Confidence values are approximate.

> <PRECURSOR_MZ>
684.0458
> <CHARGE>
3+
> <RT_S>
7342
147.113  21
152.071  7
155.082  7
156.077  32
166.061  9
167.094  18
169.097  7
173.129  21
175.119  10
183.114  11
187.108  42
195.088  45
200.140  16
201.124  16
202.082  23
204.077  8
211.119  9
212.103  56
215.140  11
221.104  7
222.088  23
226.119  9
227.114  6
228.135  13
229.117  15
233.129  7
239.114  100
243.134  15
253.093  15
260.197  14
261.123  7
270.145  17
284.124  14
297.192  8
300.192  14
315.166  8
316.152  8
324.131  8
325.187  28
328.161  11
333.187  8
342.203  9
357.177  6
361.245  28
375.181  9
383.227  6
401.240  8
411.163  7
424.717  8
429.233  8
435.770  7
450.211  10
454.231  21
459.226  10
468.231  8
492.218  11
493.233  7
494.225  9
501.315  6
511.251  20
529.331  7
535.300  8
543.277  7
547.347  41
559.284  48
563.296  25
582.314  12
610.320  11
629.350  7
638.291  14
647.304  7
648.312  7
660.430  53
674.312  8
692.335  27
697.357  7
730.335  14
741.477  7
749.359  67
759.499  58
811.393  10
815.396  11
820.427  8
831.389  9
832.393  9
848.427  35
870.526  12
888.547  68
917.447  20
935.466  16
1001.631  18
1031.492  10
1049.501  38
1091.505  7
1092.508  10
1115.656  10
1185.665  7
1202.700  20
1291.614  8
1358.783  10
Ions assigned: [(147.113, "y1"), (260.197, "y2"), (361.245, "y3"), (547.347, "y4"), (660.430, "y5"), (759.499, "y6"), (888.547, "y7"), (1001.631, "y8"), (501.315, "y8^2"), (1115.656, "y9"), (1202.700, "y10"), (1358.783, "y12"), (239.114, "b2"), (450.211, "b4"), (563.296, "b5"), (692.335, "b6"), (749.359, "b7"), (375.181, "b7^2"), (848.427, "b8"), (424.717, "b8^2"), (935.466, "b9"), (468.231, "b9^2"), (1049.501, "b10"), (1291.614, "b12"), (529.331, "y4-18"), (741.477, "y6-18"), (870.526, "y7-18"), (435.770, "y7-18^2"), (1185.665, "y10-17"), (221.104, "b2-18"), (831.389, "b8-17"), (917.447, "b9-18"), (459.226, "b9-18^2"), (1031.492, "b10-18"), (211.119, "a2"), (535.300, "a5"), (820.427, "a8"), (169.097, "int VS-18"), (187.108, "int VS"), (200.140, "int NI-28"), (201.124, "int EV-28"), (202.082, "int SN"), (212.103, "int PN"), (215.140, "int TL"), (228.135, "int NI"), (229.117, "int EV"), (243.134, "int IE"), (300.192, "int IK[Carboxymethyl]"), (315.166, "int SNL"), (325.187, "int PNI"), (342.203, "int LEV"), (357.177, "int NIE"), (383.227, "int IK[Carboxymethyl]T-18"), (401.240, "int IK[Carboxymethyl]T"), (454.231, "int PNIE"), (511.251, "int PNIEG"), (610.320, "int PNIEGV"), (832.393, "b8-17 M+1")]
Shortlist:
1. THPNIEGVSNLEVIK[Carboxymethyl]TLK - 0.75
Measured neutral mass: 2049.116 Da

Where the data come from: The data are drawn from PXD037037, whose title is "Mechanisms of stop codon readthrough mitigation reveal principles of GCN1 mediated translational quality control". The study covers Caenorhabditis elegans and Homo sapiens. The protein sample was treated with trypsin for digestion. Mass spectrometer Q Exactive HF, fragmentation HCD.